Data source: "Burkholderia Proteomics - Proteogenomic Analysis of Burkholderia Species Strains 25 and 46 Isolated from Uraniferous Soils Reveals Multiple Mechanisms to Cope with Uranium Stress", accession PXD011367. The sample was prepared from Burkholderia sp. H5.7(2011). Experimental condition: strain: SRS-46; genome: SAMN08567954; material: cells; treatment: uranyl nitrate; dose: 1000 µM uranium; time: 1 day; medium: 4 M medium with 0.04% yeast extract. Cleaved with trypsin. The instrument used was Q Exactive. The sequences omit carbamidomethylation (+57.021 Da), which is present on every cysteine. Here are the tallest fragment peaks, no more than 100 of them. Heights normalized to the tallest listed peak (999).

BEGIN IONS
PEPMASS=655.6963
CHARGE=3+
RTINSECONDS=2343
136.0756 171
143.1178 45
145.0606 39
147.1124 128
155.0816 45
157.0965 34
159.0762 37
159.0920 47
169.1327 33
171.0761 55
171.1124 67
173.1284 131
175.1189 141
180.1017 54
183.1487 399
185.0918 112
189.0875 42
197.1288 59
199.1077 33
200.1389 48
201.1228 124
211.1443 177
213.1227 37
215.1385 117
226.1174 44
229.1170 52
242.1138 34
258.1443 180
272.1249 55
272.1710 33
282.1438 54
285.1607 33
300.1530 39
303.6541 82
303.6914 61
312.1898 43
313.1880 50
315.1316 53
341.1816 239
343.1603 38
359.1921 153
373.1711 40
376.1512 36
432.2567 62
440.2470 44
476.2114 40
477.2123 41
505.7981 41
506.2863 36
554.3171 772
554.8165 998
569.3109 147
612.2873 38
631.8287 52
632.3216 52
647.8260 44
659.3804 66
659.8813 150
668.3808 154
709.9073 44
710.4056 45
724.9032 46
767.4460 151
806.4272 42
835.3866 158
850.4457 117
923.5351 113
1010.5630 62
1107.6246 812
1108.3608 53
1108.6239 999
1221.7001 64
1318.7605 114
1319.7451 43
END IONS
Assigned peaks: 175.1189 y1+ +R, 432.2567 y4+ +AVS, 569.3109 y5+ +H, 285.1607 y5++, 668.3808 y6+ +V, 767.4460 y7+ +V, 923.5351 y9+ +GV, 1010.5630 y10+ +S, 1107.6246 y11+ +P, 554.3171 y11++, 659.3804 y13++ +PI, 709.9073 y14++ +T, 145.0606 b2+ +SG, 258.1443 b3+ +L, 359.1921 b4+ +T, 341.1816 b4-H2O+, 242.1138 internal PSG, 282.1438 internal TTP-H2O, 300.1530 internal TTP, 312.1898 internal TPI, 440.2470 internal PSGVV, 554.8165 y11++ M+1, 710.4056 y14++ M+1, 1108.6239 y11+ M+1
Proposed peptide: SGLTSTTPIPSGVVVHAVSR, probability 99%
Formula: C85H145N25O28
Error: -1.0 ppm
Bonds covered: 13 of 19
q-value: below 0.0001
Measured neutral mass: 1964.067 Da
Order not shown by the fragments: S1-G2, S5-T6, P8-I9, G12-V13, A17-S19